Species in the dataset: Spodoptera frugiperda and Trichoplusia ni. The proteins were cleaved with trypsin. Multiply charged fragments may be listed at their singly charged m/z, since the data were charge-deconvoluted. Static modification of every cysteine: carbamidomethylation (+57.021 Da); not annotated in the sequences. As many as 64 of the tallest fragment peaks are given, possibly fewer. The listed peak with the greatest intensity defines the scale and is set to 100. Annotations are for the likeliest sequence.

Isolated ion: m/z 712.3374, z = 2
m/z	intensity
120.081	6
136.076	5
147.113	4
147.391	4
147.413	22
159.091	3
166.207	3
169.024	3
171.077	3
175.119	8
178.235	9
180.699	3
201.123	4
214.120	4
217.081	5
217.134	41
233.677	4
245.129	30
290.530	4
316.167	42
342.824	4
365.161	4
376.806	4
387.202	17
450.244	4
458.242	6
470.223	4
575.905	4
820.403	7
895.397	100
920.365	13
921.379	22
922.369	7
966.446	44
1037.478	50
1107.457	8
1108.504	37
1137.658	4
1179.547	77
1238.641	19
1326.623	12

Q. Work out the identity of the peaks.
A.
y1 +R	175.119
y7	895.397
y8 +A	966.446
y9 +A	1037.478
y10 +A	1108.504
y11 +A	1179.547
y12 +F	1326.623
b2 +PF	245.129
b3 +A	316.167
b4 +A	387.202
b5 +A	458.242
a2	217.134
internal-AAA	214.120
imm. F	120.081
imm. Y	136.076

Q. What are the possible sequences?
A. {"PFAAAAPMYAEER": "firm, 99%"}

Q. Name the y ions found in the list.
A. y1, y7, y8, y9, y10, y11 and y12.

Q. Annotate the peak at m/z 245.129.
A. The m/z 245.129 peak is b2, meaning the first 2 residues (PF), charge 1+.

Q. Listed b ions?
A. b2, b3, b4 and b5.

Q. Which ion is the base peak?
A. m/z 895.397, ion y7, the last 7 residues (PMYAEER), charge 1+.